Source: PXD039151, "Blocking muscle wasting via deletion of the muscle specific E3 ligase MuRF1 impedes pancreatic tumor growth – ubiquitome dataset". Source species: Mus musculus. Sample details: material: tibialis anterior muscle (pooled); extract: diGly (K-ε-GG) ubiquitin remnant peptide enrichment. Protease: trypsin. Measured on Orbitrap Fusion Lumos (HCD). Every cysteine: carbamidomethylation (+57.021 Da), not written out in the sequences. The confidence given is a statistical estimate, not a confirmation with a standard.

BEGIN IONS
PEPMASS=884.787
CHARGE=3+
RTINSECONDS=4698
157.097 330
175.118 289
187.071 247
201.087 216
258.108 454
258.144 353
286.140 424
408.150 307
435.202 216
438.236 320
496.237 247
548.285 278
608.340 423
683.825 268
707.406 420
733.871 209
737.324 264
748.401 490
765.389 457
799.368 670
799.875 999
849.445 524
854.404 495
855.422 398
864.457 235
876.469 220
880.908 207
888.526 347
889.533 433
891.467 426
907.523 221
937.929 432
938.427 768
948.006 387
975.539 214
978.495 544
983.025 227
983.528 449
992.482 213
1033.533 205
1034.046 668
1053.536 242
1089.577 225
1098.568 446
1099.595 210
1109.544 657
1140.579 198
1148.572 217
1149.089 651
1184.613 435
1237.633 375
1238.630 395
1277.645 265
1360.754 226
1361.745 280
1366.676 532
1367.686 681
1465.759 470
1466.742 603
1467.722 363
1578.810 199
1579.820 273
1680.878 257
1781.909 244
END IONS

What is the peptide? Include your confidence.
{"VGEATETALTTLVEKMNVFNTEVR": 0.99}

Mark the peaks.
y(1) = 175.118; y(6) = 765.389; y(7) = 864.457; y(8) = 978.495; y(9) = 1109.544; y(10) = 1237.633; y(11) = 1366.676; y(12) = 1465.759; y(13) = 1578.810; y(17)(2+) = 983.025; b(2) = 157.097; b(3) = 286.140; a(3) = 258.144; internal GEA = 258.108; y(17)(2+) iso1 = 983.528; y(10) iso1 = 1238.630; y(11) iso1 = 1367.686; y(13) iso1 = 1579.820
Probably co-isolated: KLSDQCTGLQGFLVFHSFGGGTGSGFTSLLMER/4 at m/z 884.44, with y(3) = 435.202; y(4) = 548.285; y(6) = 748.401; y(7) = 849.445; y(9) = 1053.536